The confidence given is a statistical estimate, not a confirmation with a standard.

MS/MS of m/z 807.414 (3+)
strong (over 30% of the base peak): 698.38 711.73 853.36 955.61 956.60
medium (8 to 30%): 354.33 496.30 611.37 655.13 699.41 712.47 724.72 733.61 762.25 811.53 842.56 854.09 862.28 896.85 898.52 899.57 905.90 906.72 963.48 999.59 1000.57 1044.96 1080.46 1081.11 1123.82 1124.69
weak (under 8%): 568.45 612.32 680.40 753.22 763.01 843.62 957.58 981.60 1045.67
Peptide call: (itraq8)-YESSALPAGQLTSLSDYASR (prob. 0.90)
Modifications: an iTRAQ 8-plex tag on the N-terminus
Cleavages seen: 11 of 19
From protein: Heat shock protein 75 kDa, mitochondrial (Trap1, Q5XHZ0)
Order not shown by the fragments: Y1-A5, P7-Q10, S19-R20
Fragment matches:
mz,ion
496.30,y_4+
611.37,y_5+
612.32,y_5+ isotope
655.13,b_10++
680.40,y_6-H2O+
698.38,y_6+
699.41,y_6+ isotope
711.73,b_11++
733.61,y_14++
753.22,b_12-H2O++
762.25,b_12++
811.53,y_7+
842.56,b_5+
843.62,b_5+ isotope
853.36,b_14-H2O++
862.28,b_14++
898.52,y_8+
899.57,y_8+ isotope
905.90,b_15++
955.61,b_6+
956.60,b_6+ isotope
963.48,b_16++
981.60,y_9-H2O+
999.59,y_9+
1000.57,y_9+ isotope
1044.96,b_17++
1080.46,b_18++
1123.82,b_19++ or b_8+

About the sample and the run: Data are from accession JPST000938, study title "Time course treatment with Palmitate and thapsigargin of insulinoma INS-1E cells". The sample was obtained from Rattus rattus. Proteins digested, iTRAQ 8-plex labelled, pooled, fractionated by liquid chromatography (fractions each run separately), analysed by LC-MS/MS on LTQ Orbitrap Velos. Conditions of this sample: material: INS-1E insulinoma cells; strain: INS-1E. The protein sample was treated with trypsin for digestion. The measurements used LTQ Orbitrap Velos as the mass spectrometer and CID for fragmentation. The fragment scans are low resolution (about ±0.5 m/z).